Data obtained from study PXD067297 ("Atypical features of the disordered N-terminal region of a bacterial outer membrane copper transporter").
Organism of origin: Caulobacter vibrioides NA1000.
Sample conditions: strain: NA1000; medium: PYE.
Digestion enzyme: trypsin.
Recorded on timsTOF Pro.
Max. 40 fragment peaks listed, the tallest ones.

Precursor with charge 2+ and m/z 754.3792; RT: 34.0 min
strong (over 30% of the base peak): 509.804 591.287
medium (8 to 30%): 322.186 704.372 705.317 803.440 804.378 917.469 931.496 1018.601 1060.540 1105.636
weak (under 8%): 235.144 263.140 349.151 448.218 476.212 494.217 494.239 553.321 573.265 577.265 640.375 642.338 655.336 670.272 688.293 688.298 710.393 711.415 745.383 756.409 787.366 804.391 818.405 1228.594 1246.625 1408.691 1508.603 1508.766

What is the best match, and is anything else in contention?
VYGQEQVIPGDFR (confidence 99%)

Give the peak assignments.
y2 = 322.186, y4 = 494.239, y5 = 591.287, y6 = 704.372, y7 = 803.440, y8 = 931.496, y9 = 1060.540, y12 = 1408.691, b2 = 263.140, b4 = 448.218, b5 = 577.265, b6 = 705.317, b7 = 804.391, b8 = 917.469, y11-NH3 = 1228.594, b6-NH3 = 688.293, b7-NH3 = 787.366, a2 = 235.144, parent-H2O 2+ = 745.383, int. YGQ = 349.151